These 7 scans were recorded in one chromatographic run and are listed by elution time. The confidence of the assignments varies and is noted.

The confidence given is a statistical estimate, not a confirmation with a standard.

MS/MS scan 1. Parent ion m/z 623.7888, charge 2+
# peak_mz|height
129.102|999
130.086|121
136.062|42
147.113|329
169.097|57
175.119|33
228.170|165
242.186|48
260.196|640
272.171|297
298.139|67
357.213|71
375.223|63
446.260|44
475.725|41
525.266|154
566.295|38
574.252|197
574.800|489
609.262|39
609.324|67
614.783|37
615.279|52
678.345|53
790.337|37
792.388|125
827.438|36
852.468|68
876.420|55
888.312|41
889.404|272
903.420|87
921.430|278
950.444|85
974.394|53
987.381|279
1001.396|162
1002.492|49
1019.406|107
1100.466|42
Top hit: VKENS(ph)YADIK (99%)
Calculated monoisotopic mass: 1245.5642 Da | Bond coverage: 8 of 9 | Observed mass: 1245.563 Da | Residues whose order the peaks leave open: N4-S5
Ion assignments: 147.113 -> y(1)+ | 260.196 -> y(2)+ | 375.223 -> y(3)+ | 446.260 -> y(4)+ | 609.324 -> y(5)+ | 1019.406 -> y(8)+ | 574.252 -> y(9)++ | 228.170 -> b(2)+ | 357.213 -> b(3)+ | 987.381 -> b(8)+ | 1100.466 -> b(9)+ | 129.102 -> y(1)-H2O+ | 130.086 -> y(1)-NH3+ | 242.186 -> y(2)-H2O+ | 678.345 -> y(6)-H3PO4+ | 792.388 -> y(7)-H3PO4+ | 921.430 -> y(8)-H3PO4+ | 1001.396 -> y(8)-H2O+ | 525.266 -> y(9)-H3PO4++ | 889.404 -> b(8)-H3PO4+ | 1002.492 -> b(9)-H3PO4+ | 574.800 -> precursor-H3PO4++ | 614.783 -> precursor-H2O++ | 615.279 -> precursor-NH3++

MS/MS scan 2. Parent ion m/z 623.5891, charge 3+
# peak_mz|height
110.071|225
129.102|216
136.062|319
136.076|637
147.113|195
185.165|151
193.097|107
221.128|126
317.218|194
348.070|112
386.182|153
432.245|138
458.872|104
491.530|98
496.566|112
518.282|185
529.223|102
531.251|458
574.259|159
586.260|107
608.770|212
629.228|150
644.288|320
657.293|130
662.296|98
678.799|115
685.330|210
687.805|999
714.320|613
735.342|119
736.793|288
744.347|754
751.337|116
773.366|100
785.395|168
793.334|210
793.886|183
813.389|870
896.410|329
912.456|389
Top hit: FHTELGYGDGYGST(ph)ER (60%); FHTELGYGDGYGS(ph)TER (30%)
The peaks do not settle the modification site.
Observed mass: 1867.745 Da
Ion assignments under the best match: 629.228 -> y(5)+ | 386.182 -> b(3)+ | 685.330 -> b(6)+ | 531.251 -> y(5)-H3PO4+ | 751.337 -> y(7)-H3PO4+ | 110.071 -> immonium H | 136.076 -> immonium Y

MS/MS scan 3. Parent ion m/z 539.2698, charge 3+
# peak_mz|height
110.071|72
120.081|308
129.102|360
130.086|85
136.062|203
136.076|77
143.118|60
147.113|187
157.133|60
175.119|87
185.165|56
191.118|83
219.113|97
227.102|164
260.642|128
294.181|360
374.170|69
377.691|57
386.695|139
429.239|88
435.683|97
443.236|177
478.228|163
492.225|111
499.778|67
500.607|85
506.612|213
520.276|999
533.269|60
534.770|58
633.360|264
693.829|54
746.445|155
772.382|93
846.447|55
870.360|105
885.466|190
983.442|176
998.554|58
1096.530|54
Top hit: TKKES(ph)SEIIPEFK (70%); TKKESS(ph)EIIPEFK (25%)
The peaks do not settle the modification site.
Observed mass: 1614.788 Da
Ion assignments under the best match: 147.113 -> y(1)+ | 294.181 -> y(2)+ | 520.276 -> y(4)+ | 260.642 -> y(4)++ | 633.360 -> y(5)+ | 746.445 -> y(6)+ | 693.829 -> y(11)++ | 870.360 -> b(7)+ | 435.683 -> b(7)++ | 983.442 -> b(8)+ | 492.225 -> b(8)++ | 1096.530 -> b(9)+ | 129.102 -> y(1)-H2O+ | 130.086 -> y(1)-NH3+ | 429.239 -> y(7)-H2O++ | 772.382 -> b(7)-H3PO4+ | 386.695 -> b(7)-H3PO4++ | 885.466 -> b(8)-H3PO4+ | 443.236 -> b(8)-H3PO4++ | 998.554 -> b(9)-H3PO4+ | 499.778 -> b(9)-H3PO4++ | 506.612 -> precursor-H3PO4+++ | 533.269 -> precursor-H2O+++ | 227.102 -> internal PE | 374.170 -> internal PEF | 120.081 -> immonium F

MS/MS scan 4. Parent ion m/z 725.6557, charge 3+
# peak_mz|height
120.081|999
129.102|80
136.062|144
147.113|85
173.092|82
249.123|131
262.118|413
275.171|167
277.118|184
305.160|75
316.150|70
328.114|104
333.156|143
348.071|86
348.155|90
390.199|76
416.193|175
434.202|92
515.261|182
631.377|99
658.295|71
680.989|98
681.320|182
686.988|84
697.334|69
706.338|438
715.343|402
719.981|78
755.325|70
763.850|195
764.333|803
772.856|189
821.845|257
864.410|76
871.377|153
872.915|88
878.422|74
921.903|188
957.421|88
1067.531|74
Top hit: GGFATVDPDDSSS(ph)DIKLDGAK (35%); GGFATVDPDDSS(ph)SDIKLDGAK (35%); GGFATVDPDDS(ph)SSDIKLDGAK (30%)
The peaks do not settle the modification site.
Observed mass: 2173.945 Da
Ion assignments under the best match: 147.113 -> y(1)+ | 275.171 -> y(3)+ | 390.199 -> y(4)+ | 631.377 -> y(6)+ | 658.295 -> y(12)++ | 764.333 -> y(14)++ | 821.845 -> y(15)++ | 871.377 -> y(16)++ | 921.903 -> y(17)++ | 957.421 -> y(18)++ | 262.118 -> b(3)+ | 333.156 -> b(4)+ | 434.202 -> b(5)+ | 129.102 -> y(1)-H2O+ | 715.343 -> y(14)-H3PO4++ | 755.325 -> y(14)-H2O++ | 772.856 -> y(15)-H3PO4++ | 872.915 -> y(17)-H3PO4++ | 416.193 -> b(5)-H2O+ | 515.261 -> b(6)-H2O+ | 305.160 -> a(4)+ | 719.981 -> precursor-NH3+++ | 173.092 -> internal AT | 316.150 -> internal TVD | 328.114 -> internal DPD | 120.081 -> immonium F

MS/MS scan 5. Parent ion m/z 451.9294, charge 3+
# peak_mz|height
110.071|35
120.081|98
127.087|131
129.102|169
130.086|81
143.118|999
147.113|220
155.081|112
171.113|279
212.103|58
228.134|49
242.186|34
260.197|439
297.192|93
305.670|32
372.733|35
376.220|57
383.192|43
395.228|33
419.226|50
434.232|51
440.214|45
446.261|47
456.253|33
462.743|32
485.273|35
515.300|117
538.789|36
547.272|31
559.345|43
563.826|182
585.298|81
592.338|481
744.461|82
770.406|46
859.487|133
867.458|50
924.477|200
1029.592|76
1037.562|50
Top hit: GLGPGLDGKLADIK (99%)
Calculated monoisotopic mass: 1352.7664 Da | Bond coverage: 9 of 13 | Observed mass: 1352.766 Da | Residues whose order the peaks leave open: G1-L2, G5-L6, G8-K9, A11-D12
Ion assignments: 147.113 -> y(1)+ | 260.197 -> y(2)+ | 446.261 -> y(4)+ | 559.345 -> y(5)+ | 744.461 -> y(7)+ | 372.733 -> y(7)++ | 859.487 -> y(8)+ | 1029.592 -> y(10)+ | 515.300 -> y(10)++ | 563.826 -> y(11)++ | 376.220 -> y(11)+++ | 592.338 -> y(12)++ | 395.228 -> y(12)+++ | 171.113 -> b(2)+ | 228.134 -> b(3)+ | 129.102 -> y(1)-H2O+ | 130.086 -> y(1)-NH3+ | 242.186 -> y(2)-H2O+ | 538.789 -> b(12)-H2O++ | 143.118 -> a(2)+ | 127.087 -> internal GP-CO | 155.081 -> internal GP | 212.103 -> internal GPG | 383.192 -> internal PGLD | 440.214 -> internal PGLDG

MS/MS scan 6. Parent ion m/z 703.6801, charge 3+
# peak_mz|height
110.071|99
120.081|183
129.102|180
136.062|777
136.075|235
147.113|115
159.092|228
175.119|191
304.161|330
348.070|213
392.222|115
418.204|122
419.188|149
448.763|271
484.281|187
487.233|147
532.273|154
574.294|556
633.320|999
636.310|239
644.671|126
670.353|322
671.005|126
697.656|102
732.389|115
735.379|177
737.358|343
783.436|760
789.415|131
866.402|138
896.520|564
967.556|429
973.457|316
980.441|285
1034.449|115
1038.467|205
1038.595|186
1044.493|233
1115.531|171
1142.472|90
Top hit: RPVTTDLLAADS(ph)GVTLDER (99%)
Calculated monoisotopic mass: 2108.0151 Da | Bond coverage: 12 of 18 | Observed mass: 2108.018 Da | Residues whose order the peaks leave open: R1-D6, D11-S12
Ion assignments: 175.119 -> y(1)+ | 304.161 -> y(2)+ | 419.188 -> y(3)+ | 532.273 -> y(4)+ | 633.320 -> y(5)+ | 732.389 -> y(6)+ | 789.415 -> y(7)+ | 1142.472 -> y(10)+ | 670.353 -> b(6)+ | 783.436 -> b(7)+ | 392.222 -> b(7)++ | 896.520 -> b(8)+ | 448.763 -> b(8)++ | 967.556 -> b(9)+ | 484.281 -> b(9)++ | 1038.595 -> b(10)+ | 973.457 -> y(9)-H3PO4+ | 487.233 -> y(9)-H3PO4++ | 1044.493 -> y(10)-H3PO4+ | 1115.531 -> y(11)-H3PO4+

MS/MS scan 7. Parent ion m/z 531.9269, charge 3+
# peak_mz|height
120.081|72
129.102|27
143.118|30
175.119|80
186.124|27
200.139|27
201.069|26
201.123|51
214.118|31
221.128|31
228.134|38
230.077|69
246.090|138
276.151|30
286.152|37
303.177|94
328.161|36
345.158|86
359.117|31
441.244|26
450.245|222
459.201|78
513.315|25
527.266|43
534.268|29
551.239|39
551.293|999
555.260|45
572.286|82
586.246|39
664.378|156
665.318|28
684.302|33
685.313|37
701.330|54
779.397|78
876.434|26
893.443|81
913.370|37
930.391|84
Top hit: MNVNLENDITFQR (99%)
Calculated monoisotopic mass: 1592.7617 Da | Bond coverage: 11 of 12 | Observed mass: 1592.759 Da | Residues whose order the peaks leave open: M1-N2
Ion assignments: 175.119 -> y(1)+ | 303.177 -> y(2)+ | 450.245 -> y(3)+ | 551.293 -> y(4)+ | 276.151 -> y(4)++ | 664.378 -> y(5)+ | 779.397 -> y(6)+ | 893.443 -> y(7)+ | 246.090 -> b(2)+ | 345.158 -> b(3)+ | 459.201 -> b(4)+ | 572.286 -> b(5)+ | 701.330 -> b(6)+ | 930.391 -> b(8)+ | 286.152 -> y(2)-NH3+ | 534.268 -> y(4)-NH3+ | 555.260 -> b(5)-NH3+ | 684.302 -> b(6)-NH3+ | 913.370 -> b(8)-NH3+ | 186.124 -> internal NV-CO | 200.139 -> internal NL-CO | 214.118 -> internal NV | 228.134 -> internal NL | 230.077 -> internal ND | 328.161 -> internal NVN | 359.117 -> internal END | 441.244 -> internal NVNL | 120.081 -> immonium F

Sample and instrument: Species sampled: Pseudomonas aeruginosa PAO1. Conditions of this sample: strain: PAO1; genotype: overexpression of pfkA-pfkB-pfpC (KKP) from pHERD20T; treatment: L-arabinose induction; medium: LB with ampicillin. Protease used: trypsin. Data were collected with HCD fragmentation on Q Exactive HF.